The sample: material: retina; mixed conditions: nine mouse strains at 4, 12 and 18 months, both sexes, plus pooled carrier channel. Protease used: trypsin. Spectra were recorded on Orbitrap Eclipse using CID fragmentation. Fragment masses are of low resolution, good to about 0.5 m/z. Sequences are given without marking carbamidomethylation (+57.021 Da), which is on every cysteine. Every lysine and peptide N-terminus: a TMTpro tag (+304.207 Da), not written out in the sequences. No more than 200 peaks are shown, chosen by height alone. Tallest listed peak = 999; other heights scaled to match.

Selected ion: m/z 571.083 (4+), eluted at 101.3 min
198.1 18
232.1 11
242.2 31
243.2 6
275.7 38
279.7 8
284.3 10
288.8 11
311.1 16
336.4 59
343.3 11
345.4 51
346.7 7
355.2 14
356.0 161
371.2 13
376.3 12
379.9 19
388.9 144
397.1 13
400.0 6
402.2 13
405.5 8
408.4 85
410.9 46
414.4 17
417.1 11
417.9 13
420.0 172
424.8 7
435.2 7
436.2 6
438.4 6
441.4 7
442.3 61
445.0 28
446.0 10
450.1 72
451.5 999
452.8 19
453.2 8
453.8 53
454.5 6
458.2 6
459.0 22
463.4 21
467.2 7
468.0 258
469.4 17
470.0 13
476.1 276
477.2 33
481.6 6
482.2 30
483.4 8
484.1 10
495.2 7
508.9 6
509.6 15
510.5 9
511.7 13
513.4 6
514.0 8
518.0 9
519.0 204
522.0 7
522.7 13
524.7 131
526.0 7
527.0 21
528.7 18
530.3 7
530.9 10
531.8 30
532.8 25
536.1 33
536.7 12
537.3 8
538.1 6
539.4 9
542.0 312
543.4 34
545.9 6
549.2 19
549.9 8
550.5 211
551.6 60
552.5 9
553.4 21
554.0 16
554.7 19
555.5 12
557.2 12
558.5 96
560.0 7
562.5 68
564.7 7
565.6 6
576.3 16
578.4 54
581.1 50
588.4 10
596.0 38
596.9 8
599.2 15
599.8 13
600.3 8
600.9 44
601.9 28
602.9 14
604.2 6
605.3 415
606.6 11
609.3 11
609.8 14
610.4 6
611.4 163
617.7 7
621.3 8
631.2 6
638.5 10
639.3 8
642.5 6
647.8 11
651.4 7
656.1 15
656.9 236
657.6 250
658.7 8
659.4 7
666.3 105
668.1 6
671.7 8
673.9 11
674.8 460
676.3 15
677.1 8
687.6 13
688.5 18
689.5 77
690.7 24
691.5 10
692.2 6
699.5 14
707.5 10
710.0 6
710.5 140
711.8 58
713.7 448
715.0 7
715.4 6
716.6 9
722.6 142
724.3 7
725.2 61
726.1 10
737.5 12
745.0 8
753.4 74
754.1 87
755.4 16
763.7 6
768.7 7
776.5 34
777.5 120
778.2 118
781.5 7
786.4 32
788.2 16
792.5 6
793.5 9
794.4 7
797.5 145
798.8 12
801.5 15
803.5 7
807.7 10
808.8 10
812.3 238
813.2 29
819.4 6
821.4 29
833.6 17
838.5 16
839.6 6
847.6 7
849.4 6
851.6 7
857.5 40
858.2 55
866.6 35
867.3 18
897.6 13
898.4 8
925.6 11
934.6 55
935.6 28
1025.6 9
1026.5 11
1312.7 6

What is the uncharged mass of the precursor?
That works out to 2280.303 Da: (m/z − 1.00728) × 4.

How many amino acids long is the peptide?
Peptide length = 16 residues.

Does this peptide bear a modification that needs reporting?
No modification to report.

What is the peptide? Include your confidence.
AVTISGTPDAIIQCVK, secure, 99%

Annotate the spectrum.
mz,ion
451.5,y1
674.8,y9++
713.7,b12-H2O++
656.9,b11-H2O++
550.5,y2
420.0,y4++
356.0,y3++
388.9,b5++
722.6,b12++
710.5,y3
777.5,b13-H2O++
666.3,b11++
558.5,b3-H2O
689.5,b4
725.2,y10++
551.6,y2 13C
866.6,b14++
776.5,b5
690.7,b4 13C

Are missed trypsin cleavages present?
Zero missed sites.